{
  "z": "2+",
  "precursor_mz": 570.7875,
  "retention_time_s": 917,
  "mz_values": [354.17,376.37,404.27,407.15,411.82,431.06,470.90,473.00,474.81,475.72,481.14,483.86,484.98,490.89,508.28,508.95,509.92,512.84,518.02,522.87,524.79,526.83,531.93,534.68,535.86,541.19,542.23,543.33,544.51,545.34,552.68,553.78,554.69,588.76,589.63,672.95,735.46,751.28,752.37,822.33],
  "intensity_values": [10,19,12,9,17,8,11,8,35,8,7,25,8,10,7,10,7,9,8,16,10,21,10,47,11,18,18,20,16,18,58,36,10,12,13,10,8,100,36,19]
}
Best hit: SSGSAPIHQTR 0.99
PTMs: none | Calculated mass: 1139.5683 Da | Share of listed intensity explained: 33% | Backbone bonds with an ion: 4 of 10 | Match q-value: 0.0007 | Organism: Pseudomonas putida | Measured neutral mass: 1139.560 Da | Stretches of unproven order: S1-S4, P6-I7, Q9-R11
What each peak is: 751.28 is y_6; 752.37 is y_6 isotope; 483.86 is y_9++ or b_10++; 822.33 is y_7; 376.37 is y_6++; 541.19 is y_4; 411.82 is y_7++; 404.27 is y_3

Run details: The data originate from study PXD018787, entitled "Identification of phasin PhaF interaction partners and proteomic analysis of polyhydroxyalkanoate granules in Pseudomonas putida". Material from Pseudomonas putida KT2440 was analysed. Digestion protease: trypsin. Acquired on LTQ Orbitrap Velos with CID. Fragment m/z values are accurate only to about 0.5.